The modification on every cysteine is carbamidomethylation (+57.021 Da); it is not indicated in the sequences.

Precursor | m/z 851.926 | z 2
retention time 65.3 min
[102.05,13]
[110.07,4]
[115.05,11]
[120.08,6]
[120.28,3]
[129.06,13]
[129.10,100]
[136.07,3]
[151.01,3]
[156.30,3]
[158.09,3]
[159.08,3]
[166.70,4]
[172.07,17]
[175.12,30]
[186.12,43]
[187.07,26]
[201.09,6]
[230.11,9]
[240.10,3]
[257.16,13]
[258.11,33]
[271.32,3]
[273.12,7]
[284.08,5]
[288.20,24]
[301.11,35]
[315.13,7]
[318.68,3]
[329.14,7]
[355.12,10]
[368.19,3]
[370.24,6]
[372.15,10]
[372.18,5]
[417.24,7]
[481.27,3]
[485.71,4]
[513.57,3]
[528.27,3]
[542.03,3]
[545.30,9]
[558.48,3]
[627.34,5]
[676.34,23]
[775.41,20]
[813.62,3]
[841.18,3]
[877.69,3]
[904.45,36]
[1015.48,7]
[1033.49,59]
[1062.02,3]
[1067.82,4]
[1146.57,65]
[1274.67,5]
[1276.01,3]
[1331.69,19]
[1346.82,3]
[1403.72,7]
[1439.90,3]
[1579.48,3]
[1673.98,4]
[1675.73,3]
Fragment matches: 175.12 [y1+], 288.20 [y2+], 417.24 [y3+], 545.30 [y4+], 676.34 [y5+], 775.41 [y6+], 904.45 [y7+], 1033.49 [y8+], 1146.57 [y9+], 1274.67 [y10+], 1331.69 [y11+], 115.05 [b1+], 172.07 [b2+], 301.11 [b3+], 372.15 [b4+], 158.09 [y1-NH3+], 528.27 [y4-NH3+], 1015.48 [y8-H2O+], 273.12 [a3+], 129.06 [int(AG)], 159.08 [int(GE-CO)], 186.12 [int(GK)], 187.07 [int(GE)], 201.09 [int(EA)], 230.11 [int(QE-CO)], 240.10 [int(QE-H2O)], 257.16 [int(AGK)], 258.11 [int(QE)], 315.13 [int(GEAG)], 370.24 [int(AGKL)], 372.18 [int(LEE)], 102.05 [Imm-E]
Proposed sequence: [Carbamyl]-AGEAGKLEEVMQELR
Match probability: 0.99
Could also be: nothing close
PTMs: carbamylation on the N-terminus; Formula: C70H119N21O26S; Intensity explained: 72%; Species: Homo sapiens; Observed mass: 1701.837 Da; Residues whose order the peaks leave open: none

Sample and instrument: The sample is from Homo sapiens. Recorded for this sample: clinical group: histologically normal; time: adult; material: platelets; extract: basic reversed-phase peptide fractionation; method: basic reversed-phase fractionation, LTQ Orbitrap Velos; fraction: 15. Protease for the digest: trypsin. The method of fragmentation was HCD.